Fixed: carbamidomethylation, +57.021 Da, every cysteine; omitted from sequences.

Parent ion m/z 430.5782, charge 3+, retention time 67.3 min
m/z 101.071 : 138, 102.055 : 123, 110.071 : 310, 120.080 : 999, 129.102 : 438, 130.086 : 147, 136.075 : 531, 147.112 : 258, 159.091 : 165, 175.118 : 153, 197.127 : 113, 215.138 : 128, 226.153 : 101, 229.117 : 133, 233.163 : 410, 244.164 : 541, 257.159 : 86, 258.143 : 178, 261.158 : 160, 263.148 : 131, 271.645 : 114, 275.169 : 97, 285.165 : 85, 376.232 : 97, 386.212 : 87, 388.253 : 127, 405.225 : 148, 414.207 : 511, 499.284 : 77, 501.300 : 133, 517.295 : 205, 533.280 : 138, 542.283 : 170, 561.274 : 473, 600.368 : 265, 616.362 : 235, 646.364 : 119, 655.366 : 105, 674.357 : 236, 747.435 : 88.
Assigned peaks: 147.112 y1 +K, 275.169 y2 +Q, 388.253 y3 +L, 517.295 y4 +E, 616.362 y5 +V, 285.165 b2 +RQ, 414.207 b3 +E, 561.274 b4 +F, 674.357 b5 +L, 129.102 y1-H2O, 130.086 y1-NH3, 257.159 y2-H2O, 258.143 y2-NH3, 499.284 y4-H2O, 386.212 a3, 533.280 a4, 646.364 a5, 229.117 VE internal, 233.163 FL-CO internal, 261.158 FL internal, 101.071 imm(Q), 102.055 imm(E), 120.080 imm(F)
Putative peptide: RQEFLVELQK
Estimated confidence: confident
Modifications: none
Chemical formula: C58H96N16O17
Species: Sparus aurata

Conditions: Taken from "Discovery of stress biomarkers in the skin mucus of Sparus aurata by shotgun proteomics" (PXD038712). The sample comes from Sparus aurata. Sample conditions: material: skin mucus; treatment: hypoxia. Digestion: trypsin. The mass spectrometer was Q Exactive.